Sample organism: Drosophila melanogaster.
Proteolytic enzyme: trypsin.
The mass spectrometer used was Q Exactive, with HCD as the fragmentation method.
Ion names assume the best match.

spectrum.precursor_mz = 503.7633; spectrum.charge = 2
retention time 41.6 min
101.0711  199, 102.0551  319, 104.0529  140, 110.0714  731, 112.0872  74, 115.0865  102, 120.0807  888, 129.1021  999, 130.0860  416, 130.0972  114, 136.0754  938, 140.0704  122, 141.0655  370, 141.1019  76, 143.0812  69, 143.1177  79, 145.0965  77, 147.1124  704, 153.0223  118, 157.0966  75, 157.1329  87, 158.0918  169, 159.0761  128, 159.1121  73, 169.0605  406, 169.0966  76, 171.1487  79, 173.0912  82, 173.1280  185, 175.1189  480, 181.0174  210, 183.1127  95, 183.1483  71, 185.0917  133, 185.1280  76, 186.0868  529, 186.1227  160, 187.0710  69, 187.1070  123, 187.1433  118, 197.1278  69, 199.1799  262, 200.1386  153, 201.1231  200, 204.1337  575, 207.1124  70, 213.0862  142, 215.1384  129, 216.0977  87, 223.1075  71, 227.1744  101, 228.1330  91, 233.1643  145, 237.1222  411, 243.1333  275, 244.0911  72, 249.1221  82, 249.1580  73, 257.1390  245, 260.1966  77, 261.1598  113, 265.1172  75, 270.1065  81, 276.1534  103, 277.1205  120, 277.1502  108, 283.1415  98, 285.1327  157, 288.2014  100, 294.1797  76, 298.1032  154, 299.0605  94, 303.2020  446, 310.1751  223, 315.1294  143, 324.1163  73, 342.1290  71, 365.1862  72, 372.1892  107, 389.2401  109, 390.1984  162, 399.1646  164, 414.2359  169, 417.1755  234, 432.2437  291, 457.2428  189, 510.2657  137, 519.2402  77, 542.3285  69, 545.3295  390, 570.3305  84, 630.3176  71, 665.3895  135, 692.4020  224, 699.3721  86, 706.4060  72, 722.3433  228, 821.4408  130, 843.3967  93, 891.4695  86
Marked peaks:
- y1-H2O+, 129.1021
- F immonium, 120.0807
- y1+, 147.1124
- y2+, 204.1337
- b2+, 186.0868
- y3+, 303.2020
- y1-NH3+, 130.0860
- b2-NH3+, 169.0605
- y5+, 545.3295
- E immonium, 102.0551
- y4+, 432.2437
- y6+, 692.4020
- a2+, 158.0918
- y4-H2O+, 414.2359
- int EFI, 390.1984
- y2-H2O+, 186.1227
- b3-NH3+, 298.1032
- b3+, 315.1294
- y7+, 821.4408
- y2-NH3+, 187.1070
- int EFI-H2O, 372.1892
- int EFIE, 519.2402
ID: ANEFIEVGK [99%]
Elemental formula: C45H71N11O15; Calculated mass: 1005.5131 Da; Error: -1.1 ppm; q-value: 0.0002; Protein match: Eukaryotic translation initiation factor 3 subunit A (eIF3a, Q9VN25); Location: 15-23; Residues whose order the peaks leave open: A1-N2